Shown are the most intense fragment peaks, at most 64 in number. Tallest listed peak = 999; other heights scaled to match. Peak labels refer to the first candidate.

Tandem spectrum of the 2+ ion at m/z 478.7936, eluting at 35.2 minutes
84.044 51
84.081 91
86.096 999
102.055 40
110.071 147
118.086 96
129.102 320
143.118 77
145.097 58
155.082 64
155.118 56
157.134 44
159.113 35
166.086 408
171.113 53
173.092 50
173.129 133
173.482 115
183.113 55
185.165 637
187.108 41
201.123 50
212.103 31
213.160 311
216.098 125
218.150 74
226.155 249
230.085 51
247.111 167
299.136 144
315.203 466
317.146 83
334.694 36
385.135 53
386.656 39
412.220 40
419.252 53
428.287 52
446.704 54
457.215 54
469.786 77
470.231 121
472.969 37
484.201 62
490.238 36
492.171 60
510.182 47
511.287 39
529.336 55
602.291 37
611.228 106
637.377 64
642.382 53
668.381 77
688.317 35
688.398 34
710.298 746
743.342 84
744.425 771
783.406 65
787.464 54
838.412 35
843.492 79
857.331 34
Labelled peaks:
84.044,imm Q-NH3
84.081,imm K-NH3
86.096,imm L/I
159.113,int VS-CO
185.165,a2
187.108,int VS
201.123,y2-NH3
213.160,b2
216.098,int SQ
218.150,y2
226.155,int PK
299.136,int SQT-H2O
315.203,y3
317.146,int SQT
428.287,y4
469.786,precursor-H2O 2+
511.287,b5-H2O
529.336,y5
642.382,b6
744.425,y7
843.492,y8
Sequence: IVSQTIPKA - 0.99
Modifications: none; Elemental formula: C43H77N11O13; Precursor mass error: +2.5 ppm; Explained intensity: 53%; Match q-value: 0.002; Source protein: Coiled-coil domain-containing protein 91 (CCDC91, Q7Z6B0); Location: 80-88; Taxon: Homo sapiens; Residues the ladder does not order: S3-Q4, K8-A9

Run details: Sample organism: Homo sapiens. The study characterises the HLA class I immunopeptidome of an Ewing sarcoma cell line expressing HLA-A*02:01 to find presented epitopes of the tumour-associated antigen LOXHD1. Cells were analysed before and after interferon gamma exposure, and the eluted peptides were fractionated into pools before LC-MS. Sample details: run type: fraction series; strain: SK-N-MC expressing HLA-A*02:01; material: cells; health: Ewing sarcoma; treatment: interferon gamma; dose: 100 IU/mL; time: 24 h; extract: HLA class I peptides (bb7.2 immunoprecipitation); fraction: 1. No protease digestion was performed before the peptides were measured. Instrument: Orbitrap Fusion; fragmentation: HCD.